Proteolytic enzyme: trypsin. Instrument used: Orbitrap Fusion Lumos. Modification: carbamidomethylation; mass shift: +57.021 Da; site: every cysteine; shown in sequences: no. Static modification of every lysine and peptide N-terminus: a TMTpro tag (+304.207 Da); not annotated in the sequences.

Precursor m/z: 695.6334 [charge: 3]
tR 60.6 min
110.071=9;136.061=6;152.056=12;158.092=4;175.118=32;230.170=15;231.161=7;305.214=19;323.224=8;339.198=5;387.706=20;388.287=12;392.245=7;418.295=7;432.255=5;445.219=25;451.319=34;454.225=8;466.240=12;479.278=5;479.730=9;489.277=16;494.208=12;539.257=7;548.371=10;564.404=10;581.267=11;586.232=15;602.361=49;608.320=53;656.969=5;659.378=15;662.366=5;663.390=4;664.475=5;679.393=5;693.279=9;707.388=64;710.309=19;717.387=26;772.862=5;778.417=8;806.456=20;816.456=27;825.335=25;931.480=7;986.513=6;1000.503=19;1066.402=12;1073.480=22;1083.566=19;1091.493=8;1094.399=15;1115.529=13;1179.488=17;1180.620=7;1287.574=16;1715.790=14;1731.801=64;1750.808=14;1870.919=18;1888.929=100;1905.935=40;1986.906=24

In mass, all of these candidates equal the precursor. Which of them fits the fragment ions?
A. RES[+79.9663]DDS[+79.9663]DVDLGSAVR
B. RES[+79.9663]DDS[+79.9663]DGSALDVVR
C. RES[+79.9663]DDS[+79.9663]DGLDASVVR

A, RES[+79.9663]DDS[+79.9663]DVDLGSAVR.

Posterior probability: 99%
Assignments: 158.092 y1-NH3, 175.118 y1, 231.161 b1++, 305.214 whole tag, 387.706 b4-H3PO4++, 432.255 y4, 445.219 b5-H3PO4++, 466.240 y9++, 489.277 y5, 494.208 b5++, 586.232 b7-H3PO4++, 602.361 y6, 659.378 b3-H3PO4, 693.279 b9-H3PO4++, 717.387 y7, 816.456 y8, 931.480 y9, 1000.503 y10-H3PO4, 1115.529 y11-H3PO4